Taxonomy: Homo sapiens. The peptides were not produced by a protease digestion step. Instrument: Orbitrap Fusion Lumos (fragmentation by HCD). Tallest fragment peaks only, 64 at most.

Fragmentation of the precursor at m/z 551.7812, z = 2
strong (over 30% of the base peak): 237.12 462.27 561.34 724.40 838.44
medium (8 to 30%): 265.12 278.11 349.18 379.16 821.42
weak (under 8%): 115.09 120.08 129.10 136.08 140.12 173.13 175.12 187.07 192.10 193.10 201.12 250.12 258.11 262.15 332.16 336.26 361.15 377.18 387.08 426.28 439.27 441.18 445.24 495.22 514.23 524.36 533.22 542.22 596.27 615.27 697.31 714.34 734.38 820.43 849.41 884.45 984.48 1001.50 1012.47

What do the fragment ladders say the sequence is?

Precursor m/z = 551.7812, charge = 2+, neutral mass = 1101.548 Da.

y series from the C-terminal end, starting value H2O + H+ (19.018):
y1 175.12: +156.10 = R
y2 262.15: +87.03 = S
y3 349.18: +87.03 = S
y4 462.27: +113.09 = L/I
y5 561.34: +99.07 = V
y6 724.40: +163.06 = Y
y7 838.44: +114.04 = N
y8 1001.50: +163.06 = Y
Mass difference, last y ion to MH+: 101.06 = T

Start at 1.007 (a proton) and follow the b series from the N-terminus:
b2 265.12: +264.11 = a gap that may be T + Y (this step gives no order)
b3 379.16: +114.04 = N
b4 542.22: +163.06 = Y

Match = TYNYVISSR, mass (calc.) = 1101.545 Da. The ladders do not distinguish L from I.

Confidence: near certain, 99%
Peak identities:
175.12  y1
262.15  y2
349.18  y3
462.27  y4
561.34  y5
724.40  y6
838.44  y7
1001.50  y8
265.12  b2
379.16  b3
542.22  b4
332.16  y3-NH3
445.24  y4-NH3
820.43  y7-H2O
821.42  y7-NH3
984.48  y8-NH3
361.15  b3-H2O
237.12  a2
514.23  a4
173.13  internal IS-CO
201.12  internal IS
250.12  internal YN-CO
278.11  internal YN
377.18  internal NYV
441.18  internal YNY
136.08  immonium Y